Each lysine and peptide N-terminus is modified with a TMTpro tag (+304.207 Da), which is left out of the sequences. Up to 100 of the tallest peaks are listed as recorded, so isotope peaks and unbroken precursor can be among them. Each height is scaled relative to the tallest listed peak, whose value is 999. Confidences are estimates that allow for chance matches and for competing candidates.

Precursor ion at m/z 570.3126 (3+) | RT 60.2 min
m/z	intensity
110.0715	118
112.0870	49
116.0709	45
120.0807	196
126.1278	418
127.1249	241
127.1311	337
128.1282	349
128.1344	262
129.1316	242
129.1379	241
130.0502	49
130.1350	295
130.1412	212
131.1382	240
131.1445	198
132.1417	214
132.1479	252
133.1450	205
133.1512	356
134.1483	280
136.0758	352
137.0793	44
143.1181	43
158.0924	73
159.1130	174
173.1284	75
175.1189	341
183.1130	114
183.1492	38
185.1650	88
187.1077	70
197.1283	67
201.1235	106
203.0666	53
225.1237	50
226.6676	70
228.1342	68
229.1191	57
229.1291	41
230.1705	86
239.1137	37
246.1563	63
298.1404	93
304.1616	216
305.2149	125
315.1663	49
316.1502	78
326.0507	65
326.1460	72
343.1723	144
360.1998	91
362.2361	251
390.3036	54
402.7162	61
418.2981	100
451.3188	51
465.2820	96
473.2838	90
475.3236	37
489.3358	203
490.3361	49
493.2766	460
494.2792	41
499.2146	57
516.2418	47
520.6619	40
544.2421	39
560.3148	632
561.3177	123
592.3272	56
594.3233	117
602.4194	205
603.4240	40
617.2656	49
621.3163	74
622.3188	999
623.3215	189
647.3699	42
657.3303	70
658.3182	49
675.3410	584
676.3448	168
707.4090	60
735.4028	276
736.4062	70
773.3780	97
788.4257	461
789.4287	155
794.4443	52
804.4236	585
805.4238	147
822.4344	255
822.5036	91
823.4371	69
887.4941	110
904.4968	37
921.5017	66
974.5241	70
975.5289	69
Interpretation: GMELSVLDSLNAR - secure
Modified residues: only the fixed ones; Chemical formula: C66[13C]7H126N18[15N]2O24S; Theoretical neutral mass: 1707.9150 Da; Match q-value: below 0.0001; From protein: AP-3 complex subunit delta-1 (AP3D1, O14617); Order taken from the database: none
Peak labels: 622.3188 b3, 560.3148 y5, 804.4236 b5-H2O, 675.3410 y6, 788.4257 y7, 493.2766 b2, 126.1278 reporter ion, 133.1512 reporter ion, 128.1282 reporter ion, 175.1189 y1, 127.1311 reporter ion, 130.1350 reporter ion, 134.1483 reporter ion, 735.4028 b4, 128.1344 reporter ion, 822.4344 b5, 132.1479 reporter ion, 362.2361 b1, 129.1316 reporter ion, 127.1249 reporter ion, 129.1379 reporter ion, 131.1382 reporter ion, 132.1417 reporter ion, 130.1412 reporter ion, 133.1450 reporter ion, 131.1445 reporter ion, 623.3215 b3 M+1, 159.1130 int. SV-CO, 676.3448 y6 M+1, 789.4287 y7 M+1, 805.4238 b5-H2O M+1, 343.1723 y3-NH3, 305.2149 intact tag, 561.3177 y5 M+1, 594.3233 a3, 183.1130 int. LS-H2O, 887.4941 y8, 201.1235 int. LS, 465.2820 a2, 298.1404 int. LDS-H2O, 360.1998 y3, 473.2838 y4, 316.1502 int. LDS, 173.1284 int. LS-CO, 158.0924 y1-NH3, 187.1077 int. SV, 657.3303 y6-H2O, 974.5241 y9, 736.4062 b4 M+1, 975.5289 y9 M+1, 823.4371 b5 M+1, 228.1342 int. LN, 921.5017 b6, 246.1563 y2, 707.4090 a4, 229.1191 int. LD, 203.0666 int. DS, 794.4443 a5, 112.0870 imm. R-NH3, 658.3182 y6-NH3, 315.1663 int. SLN, 494.2792 b2 M+1, 229.1291 y2-NH3

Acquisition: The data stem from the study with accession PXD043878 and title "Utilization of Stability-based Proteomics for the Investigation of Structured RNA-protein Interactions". The biological source of the sample is Homo sapiens. Recorded for this sample: strain: LNCaP; material: nuclear lysate. For digestion, trypsin was used. Acquisition: HCD on Orbitrap Exploris 480.